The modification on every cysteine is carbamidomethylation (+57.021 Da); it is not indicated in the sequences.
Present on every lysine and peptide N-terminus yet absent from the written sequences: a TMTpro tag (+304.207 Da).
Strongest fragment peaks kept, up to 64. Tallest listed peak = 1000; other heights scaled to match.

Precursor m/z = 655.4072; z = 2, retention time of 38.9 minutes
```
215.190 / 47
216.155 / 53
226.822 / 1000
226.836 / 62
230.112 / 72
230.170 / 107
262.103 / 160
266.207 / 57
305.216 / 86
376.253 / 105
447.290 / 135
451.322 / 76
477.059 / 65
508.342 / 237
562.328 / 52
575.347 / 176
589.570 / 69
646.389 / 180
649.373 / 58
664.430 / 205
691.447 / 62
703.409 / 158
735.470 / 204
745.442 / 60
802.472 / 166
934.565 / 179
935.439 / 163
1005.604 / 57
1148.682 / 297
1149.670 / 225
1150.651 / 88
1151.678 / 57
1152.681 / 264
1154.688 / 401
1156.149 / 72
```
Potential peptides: {"AAQAGVGK": "very high"}
Mods: only the fixed ones
Monoisotopic mass: 1308.8011 Da
Cleavages seen: 7 of 7
Order not fixed by the main ion series: none
Peak identities:
305.216  tag ion
376.253  b1
447.290  b2
451.322  y1
508.342  y2
575.347  b3
646.389  b4
664.430  y4
703.409  b5
735.470  y5
802.472  b6
934.565  y7

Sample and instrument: For digestion, trypsin was used. Spectra from Orbitrap Fusion Lumos.